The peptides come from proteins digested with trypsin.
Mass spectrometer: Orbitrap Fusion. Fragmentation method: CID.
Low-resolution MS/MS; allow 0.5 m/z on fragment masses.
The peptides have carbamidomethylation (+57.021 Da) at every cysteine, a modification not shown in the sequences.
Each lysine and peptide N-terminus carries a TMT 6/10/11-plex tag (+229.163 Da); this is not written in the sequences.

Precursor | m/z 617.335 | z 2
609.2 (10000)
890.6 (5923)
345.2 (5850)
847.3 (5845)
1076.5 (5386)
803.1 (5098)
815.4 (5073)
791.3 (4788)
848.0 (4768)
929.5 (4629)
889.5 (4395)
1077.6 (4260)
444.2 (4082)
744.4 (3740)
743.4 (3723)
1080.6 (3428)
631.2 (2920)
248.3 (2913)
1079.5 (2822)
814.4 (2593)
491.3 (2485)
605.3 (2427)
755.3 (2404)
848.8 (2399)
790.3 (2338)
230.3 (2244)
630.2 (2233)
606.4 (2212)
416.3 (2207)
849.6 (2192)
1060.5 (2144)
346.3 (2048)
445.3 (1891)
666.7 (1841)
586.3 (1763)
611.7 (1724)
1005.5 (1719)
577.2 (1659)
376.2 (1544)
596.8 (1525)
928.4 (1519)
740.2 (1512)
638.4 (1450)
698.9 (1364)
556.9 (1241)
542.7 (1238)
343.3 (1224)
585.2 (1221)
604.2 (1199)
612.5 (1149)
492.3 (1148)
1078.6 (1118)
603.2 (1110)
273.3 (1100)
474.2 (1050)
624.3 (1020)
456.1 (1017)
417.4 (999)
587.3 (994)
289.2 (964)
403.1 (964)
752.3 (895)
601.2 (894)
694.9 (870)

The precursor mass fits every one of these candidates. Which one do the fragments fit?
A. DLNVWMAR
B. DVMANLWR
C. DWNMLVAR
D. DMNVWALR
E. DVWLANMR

Final answer: E, DVWLANMR. Compare the matched b and y ions: 3 for A, 6 for B, 3 for C, 4 for D and 11 for E.

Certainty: very high, 99%
Interpreted peaks: 289.2 y2-NH3, 345.2 b1, 403.1 y3-NH3, 416.3 a2, 444.2 b2, 491.3 y4, 604.2 y5, 609.2 prec-NH3^2, 630.2 b3, 743.4 b4, 790.3 y6, 814.4 b5, 889.5 y7, 928.4 b6